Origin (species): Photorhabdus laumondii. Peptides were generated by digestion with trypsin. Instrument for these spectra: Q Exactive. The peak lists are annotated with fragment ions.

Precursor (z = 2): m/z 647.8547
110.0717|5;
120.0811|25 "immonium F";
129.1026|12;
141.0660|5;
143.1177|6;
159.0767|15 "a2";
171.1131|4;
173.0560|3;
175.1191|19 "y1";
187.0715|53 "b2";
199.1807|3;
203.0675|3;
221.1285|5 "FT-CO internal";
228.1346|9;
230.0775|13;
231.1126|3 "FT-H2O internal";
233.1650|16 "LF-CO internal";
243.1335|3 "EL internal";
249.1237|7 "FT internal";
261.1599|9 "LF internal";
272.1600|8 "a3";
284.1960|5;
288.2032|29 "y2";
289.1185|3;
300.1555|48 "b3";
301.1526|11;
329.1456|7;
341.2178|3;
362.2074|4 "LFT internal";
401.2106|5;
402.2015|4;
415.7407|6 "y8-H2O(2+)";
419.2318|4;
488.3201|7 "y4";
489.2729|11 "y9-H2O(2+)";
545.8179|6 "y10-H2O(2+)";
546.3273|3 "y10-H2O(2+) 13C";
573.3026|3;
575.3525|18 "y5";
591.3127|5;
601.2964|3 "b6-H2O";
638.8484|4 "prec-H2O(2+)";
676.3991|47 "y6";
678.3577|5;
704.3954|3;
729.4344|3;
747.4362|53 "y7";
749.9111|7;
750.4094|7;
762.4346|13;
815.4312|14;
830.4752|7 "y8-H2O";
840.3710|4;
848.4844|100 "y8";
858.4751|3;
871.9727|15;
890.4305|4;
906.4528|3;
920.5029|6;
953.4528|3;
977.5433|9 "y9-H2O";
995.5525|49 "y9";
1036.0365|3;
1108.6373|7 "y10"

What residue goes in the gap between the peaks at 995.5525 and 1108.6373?
The interval measures 113.0848 and matches leucine or isoleucine (L/I), residue mass 113.0841.

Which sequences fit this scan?
GELFTATSSIIR (almost certain, 99%)

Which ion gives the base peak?
You are looking at y8 at m/z 848.4844, which corresponds to the last 8 residues (TATSSIIR), charge 1+.